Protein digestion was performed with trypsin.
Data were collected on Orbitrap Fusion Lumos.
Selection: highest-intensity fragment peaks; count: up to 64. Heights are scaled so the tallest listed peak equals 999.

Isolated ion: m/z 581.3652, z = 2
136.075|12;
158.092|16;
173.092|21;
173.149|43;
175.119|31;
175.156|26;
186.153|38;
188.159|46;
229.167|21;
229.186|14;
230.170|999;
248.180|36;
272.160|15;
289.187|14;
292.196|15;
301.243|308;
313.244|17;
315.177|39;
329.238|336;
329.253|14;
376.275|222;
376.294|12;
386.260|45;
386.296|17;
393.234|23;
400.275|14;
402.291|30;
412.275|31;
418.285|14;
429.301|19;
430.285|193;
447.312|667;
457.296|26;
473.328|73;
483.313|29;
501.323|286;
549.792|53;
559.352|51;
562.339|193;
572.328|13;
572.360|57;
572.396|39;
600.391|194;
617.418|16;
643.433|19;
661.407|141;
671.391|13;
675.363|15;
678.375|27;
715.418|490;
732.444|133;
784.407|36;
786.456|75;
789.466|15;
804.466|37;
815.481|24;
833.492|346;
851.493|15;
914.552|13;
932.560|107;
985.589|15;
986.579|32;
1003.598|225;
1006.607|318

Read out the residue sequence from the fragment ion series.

For the precursor at m/z 581.3652 in charge state 2+, the neutral mass is 1160.716 Da.

y ladder from the C-terminus, baseline water + proton = 19.018:
y1 376.275: +357.257 = K(+229.16)
y2 447.312: +71.037 = A
y3 562.339: +115.027 = D
y4 661.407: +99.068 = V
y5 732.444: +71.037 = A
y6 833.492: +101.048 = T
Gap between the last y ion and the whole peptide (MH+): 328.23 = V with the terminal +229.16

b series, read from the N-terminus, starting from a proton (1.007):
b1 329.238: +328.231 = V with the terminal +229.16
b2 430.285: +101.047 = T
b3 501.323: +71.038 = A
b4 600.391: +99.068 = V
b5 715.418: +115.027 = D
b6 786.456: +71.038 = A
From: last b ion; to: whole peptide (MH+ - H2O); difference: 357.26 = K(+229.16)

Matched peptide: [+229.1629]-VTAVDAK[+229.1629]. Calculated mass: 1160.717 Da.

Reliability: 0.99
Peaks accounted for: [(230.170, "whole tag"), (447.312, "y2"), (715.418, "b5"), (833.492, "y6"), (329.238, "b1"), (301.243, "a1"), (501.323, "b3"), (376.275, "y1"), (600.391, "b4"), (430.285, "b2"), (562.339, "y3"), (661.407, "y4"), (732.444, "y5"), (786.456, "b6"), (473.328, "a3"), (572.360, "prec-H2O++"), (572.396, "a4"), (412.275, "b2-H2O"), (402.291, "a2"), (483.313, "b3-H2O"), (815.481, "y6-H2O"), (173.092, "internal TA"), (429.301, "y2-H2O"), (272.160, "internal TAV")]